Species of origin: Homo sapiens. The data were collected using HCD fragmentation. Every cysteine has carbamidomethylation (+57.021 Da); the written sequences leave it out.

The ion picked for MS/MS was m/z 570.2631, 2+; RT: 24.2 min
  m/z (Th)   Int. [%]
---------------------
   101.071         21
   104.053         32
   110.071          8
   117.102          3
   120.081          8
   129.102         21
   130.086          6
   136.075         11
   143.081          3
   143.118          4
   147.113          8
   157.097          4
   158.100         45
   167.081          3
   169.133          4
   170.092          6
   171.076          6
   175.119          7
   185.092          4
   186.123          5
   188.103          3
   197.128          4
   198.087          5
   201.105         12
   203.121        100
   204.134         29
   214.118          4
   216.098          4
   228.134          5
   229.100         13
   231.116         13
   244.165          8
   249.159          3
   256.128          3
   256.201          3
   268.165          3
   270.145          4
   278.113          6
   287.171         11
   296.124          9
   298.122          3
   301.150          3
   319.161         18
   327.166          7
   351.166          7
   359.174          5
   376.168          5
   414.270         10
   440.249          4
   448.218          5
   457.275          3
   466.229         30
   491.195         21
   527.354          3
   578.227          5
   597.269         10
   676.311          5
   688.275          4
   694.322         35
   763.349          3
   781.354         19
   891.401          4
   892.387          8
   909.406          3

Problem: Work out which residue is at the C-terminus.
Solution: It is lysine (K).

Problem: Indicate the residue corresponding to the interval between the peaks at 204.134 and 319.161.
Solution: The interval measures 115.027 and matches aspartate (D), residue mass 115.027.

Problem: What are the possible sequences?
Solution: {"MVQSPMFDGK": 0.99}

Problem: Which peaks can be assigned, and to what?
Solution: 101.071 -> immonium Q, 104.053 -> immonium M, 120.081 -> immonium F, 129.102 -> y1-H2O, 130.086 -> y1-NH3, 147.113 -> y1, 157.097 -> int(SP-CO), 167.081 -> int(SP-H2O), 185.092 -> int(SP), 186.123 -> y2-H2O, 188.103 -> int(QS-CO), 198.087 -> int(QS-H2O), 201.105 -> int(PM-CO), 203.121 -> a2, 204.134 -> y2, 216.098 -> int(QS), 228.134 -> int(VQ), 229.100 -> int(PM), 231.116 -> b2, 301.150 -> y3-H2O, 319.161 -> y3, 359.174 -> b3, 376.168 -> int(PMF), 448.218 -> y4-H2O, 466.229 -> y4, 491.195 -> int(PMFD), 597.269 -> y5, 676.311 -> y6-H2O, 694.322 -> y6, 763.349 -> y7-H2O, 781.354 -> y7, 891.401 -> y8-H2O, 892.387 -> y8-NH3, 909.406 -> y8

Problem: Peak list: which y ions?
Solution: y1, y2, y3, y4, y5, y6, y7 and y8.

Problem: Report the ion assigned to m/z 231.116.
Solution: The m/z 231.116 peak is b2, meaning the first 2 residues (MV), charge 1+.

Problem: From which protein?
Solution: Poly [ADP-ribose] polymerase 1 (PARP1, P09874), residues 38 to 47.

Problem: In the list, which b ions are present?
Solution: b2 and b3.